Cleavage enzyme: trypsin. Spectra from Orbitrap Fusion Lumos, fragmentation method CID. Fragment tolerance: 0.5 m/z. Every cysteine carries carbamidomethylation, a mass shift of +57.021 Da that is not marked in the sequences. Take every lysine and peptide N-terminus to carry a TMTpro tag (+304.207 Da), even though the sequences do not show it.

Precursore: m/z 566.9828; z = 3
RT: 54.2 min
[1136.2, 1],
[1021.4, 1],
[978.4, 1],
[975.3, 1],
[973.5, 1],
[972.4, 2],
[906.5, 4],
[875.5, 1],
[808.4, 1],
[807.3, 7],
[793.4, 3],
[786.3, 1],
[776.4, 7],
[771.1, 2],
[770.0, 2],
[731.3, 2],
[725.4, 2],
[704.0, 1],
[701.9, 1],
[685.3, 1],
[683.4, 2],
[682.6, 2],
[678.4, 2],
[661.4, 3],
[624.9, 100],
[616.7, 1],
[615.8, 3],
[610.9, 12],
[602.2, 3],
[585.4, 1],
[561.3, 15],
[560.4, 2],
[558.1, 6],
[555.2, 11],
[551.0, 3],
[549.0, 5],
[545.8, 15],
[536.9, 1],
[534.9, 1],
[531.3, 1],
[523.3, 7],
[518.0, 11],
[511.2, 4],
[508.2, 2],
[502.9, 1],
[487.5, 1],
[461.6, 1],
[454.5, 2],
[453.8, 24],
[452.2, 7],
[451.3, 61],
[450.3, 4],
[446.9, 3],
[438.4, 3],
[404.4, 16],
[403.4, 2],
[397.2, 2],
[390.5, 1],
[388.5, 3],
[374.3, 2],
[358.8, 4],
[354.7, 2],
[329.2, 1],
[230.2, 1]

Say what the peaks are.
mz,ion
397.2,y4++
404.4,b4++
446.9,y5++
451.3,y1
452.2,y1 13C
453.8,b5++
511.2,b6++
561.3,prec-H2O+++
615.8,b8-H2O++
624.9,b8++
661.4,y3-NH3
678.4,y3
776.4,y4-NH3
793.4,y4
807.3,b4
808.4,b4 13C
906.5,b5

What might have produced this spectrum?
ENCVVDNIK, confident, 99%

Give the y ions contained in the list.
y1, y3, y4 and y5.

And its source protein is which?
DNA-directed RNA polymerase I subunit RPA2 (POLR1B, Q9H9Y6), residues 845 to 853.

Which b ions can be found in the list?
b4, b5, b6 and b8.

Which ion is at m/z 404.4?
The peak at m/z 404.4 is assigned to b4++, which represents the first 4 residues (ENCV), charge 2+.